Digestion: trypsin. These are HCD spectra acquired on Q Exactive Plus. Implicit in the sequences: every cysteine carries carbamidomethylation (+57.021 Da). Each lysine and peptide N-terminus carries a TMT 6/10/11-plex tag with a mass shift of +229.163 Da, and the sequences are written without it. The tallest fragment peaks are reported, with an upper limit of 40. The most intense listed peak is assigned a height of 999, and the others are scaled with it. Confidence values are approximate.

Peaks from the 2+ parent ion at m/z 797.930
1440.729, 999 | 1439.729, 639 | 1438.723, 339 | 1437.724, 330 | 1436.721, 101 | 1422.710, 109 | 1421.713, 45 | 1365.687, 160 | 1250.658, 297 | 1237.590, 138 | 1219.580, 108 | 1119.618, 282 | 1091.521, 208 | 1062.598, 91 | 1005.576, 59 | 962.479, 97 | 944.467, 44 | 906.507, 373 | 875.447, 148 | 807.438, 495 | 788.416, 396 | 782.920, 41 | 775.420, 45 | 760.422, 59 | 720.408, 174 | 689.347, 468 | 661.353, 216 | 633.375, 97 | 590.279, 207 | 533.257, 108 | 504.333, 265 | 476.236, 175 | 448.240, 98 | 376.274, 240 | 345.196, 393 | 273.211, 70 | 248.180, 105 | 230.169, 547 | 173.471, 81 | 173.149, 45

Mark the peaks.
376.274: y1 +K
504.333: y2 +Q
633.375: y3 +E
720.408: y4 +S
807.438: y5 +S
906.507: y6 +V
1005.576: y7 +V
1062.598: y8 +G
1119.618: y9 +G
1250.658: y10 +M
345.196: b1 +D
476.236: b2 +M
533.257: b3 +G
590.279: b4 +G
689.347: b5 +V
788.416: b6 +V
875.447: b7 +S
962.479: b8 +S
1091.521: b9 +E
1219.580: b10 +Q
944.467: b8-18
448.240: a2
661.353: a5
760.422: a6
230.169: cleaved tag

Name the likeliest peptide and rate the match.
* DMGGVVSSEQK | almost certain